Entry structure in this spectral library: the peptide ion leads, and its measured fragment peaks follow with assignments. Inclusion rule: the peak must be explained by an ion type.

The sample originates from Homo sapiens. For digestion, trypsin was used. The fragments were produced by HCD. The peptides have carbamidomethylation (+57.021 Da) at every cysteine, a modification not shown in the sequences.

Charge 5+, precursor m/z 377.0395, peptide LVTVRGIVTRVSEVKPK
129.103:46 [y(1)-H2O]
147.114:8 [y(1)]
185.166:45 [a(2)]
213.160:8 [b(2)]
226.156:20 [y(2)-H2O]
236.169:18 [y(4)(2+)]
244.166:60 [y(2)]
372.261:12 [y(3)]
471.327:6 [y(4)]
490.305:13 [y(13)(3+)]
513.313:6 [y(9)-H2O(2+)]
522.316:32 [y(9)(2+)]
523.328:63 [y(14)(3+)]
557.011:100 [y(15)(3+)]
562.845:5 [y(10)-H2O(2+)]
563.346:6 [y(10)-H2O(2+) 13C]
571.851:26 [y(10)(2+)]
How sure: 99%

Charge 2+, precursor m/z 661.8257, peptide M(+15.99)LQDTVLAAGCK
129.103:38 [y(1)-H2O]
130.087:7 [y(1)-NH3]
133.044:8 [C(cam) immonium]
147.113:14 [y(1)]
197.129:7 [b(2)-CH4SO]
233.132:100 [a(2)]
261.127:26 [b(2)]
307.144:10 [y(2)]
325.187:11 [b(3)-CH4SO]
364.165:23 [y(3)]
389.185:22 [b(3)]
435.203:34 [y(4)]
504.213:5 [b(4)]
506.240:31 [y(5)]
619.324:39 [y(6)]
686.321:4 [b(6)-H2O]
718.391:17 [y(7)]
819.443:19 [y(8)]
916.461:5 [y(9)-H2O]
934.466:44 [y(9)]
1045.505:22 [y(10)-NH3]
1062.526:37 [y(10)]
1175.615:7 [y(11)]
How sure: 99%